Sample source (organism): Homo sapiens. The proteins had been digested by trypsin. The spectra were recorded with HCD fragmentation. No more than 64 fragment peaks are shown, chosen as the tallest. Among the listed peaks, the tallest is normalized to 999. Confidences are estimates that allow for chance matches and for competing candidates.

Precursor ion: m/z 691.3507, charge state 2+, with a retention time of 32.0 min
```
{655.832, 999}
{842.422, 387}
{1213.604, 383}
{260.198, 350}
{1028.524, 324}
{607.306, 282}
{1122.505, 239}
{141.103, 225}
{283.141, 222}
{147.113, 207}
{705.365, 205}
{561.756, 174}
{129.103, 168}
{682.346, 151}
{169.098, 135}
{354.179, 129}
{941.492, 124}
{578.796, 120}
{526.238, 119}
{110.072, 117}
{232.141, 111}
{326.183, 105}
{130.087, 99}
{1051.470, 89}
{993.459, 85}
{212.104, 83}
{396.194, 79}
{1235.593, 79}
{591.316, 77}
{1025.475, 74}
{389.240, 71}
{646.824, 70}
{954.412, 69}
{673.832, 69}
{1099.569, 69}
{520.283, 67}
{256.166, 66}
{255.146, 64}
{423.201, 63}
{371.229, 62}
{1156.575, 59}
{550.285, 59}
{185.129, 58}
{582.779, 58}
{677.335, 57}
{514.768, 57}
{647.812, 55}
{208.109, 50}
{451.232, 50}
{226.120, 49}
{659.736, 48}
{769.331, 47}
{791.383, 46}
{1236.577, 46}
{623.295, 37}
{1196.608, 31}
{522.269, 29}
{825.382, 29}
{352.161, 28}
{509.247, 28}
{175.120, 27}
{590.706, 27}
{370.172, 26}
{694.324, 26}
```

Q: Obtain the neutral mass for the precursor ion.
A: 1380.687 Da, found by subtracting 1.00728 from the m/z and multiplying the difference by 2.

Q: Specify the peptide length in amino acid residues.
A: Its length is 14 residues.

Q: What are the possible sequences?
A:
1) APGGASVHNAMQ[Deamidated]LK (99%)

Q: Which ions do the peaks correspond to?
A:
655.832 → y(13)^2
842.422 → y(7)
1213.604 → y(12)
260.198 → y(2)
1028.524 → y(9)
607.306 → y(12)^2
1122.505 → b(12)
141.103 → a(2)
283.141 → b(4)
147.113 → y(1)
705.365 → y(6)
561.756 → b(12)^2
129.103 → y(1)-H2O
682.346 → precursor-H2O^2
169.098 → b(2)
354.179 → b(5)
941.492 → y(8)
578.796 → y(11)^2
110.072 → imm. H
326.183 → a(5)
130.087 → y(1)-NH3
993.459 → b(11)
212.104 → internal PGG
396.194 → b(9)^2
1235.593 → b(13)
591.316 → y(5)
389.240 → y(3)
646.824 → y(13)-H2O^2
1099.569 → y(10)
520.283 → y(4)
255.146 → a(4)
423.201 → b(6)-H2O
371.229 → y(3)-H2O
1156.575 → y(11)
550.285 → y(10)^2
677.335 → b(8)
514.768 → y(9)^2
208.109 → b(3)-H2O
226.120 → b(3)
791.383 → b(9)
522.269 → b(7)-H2O
370.172 → internal PGGAS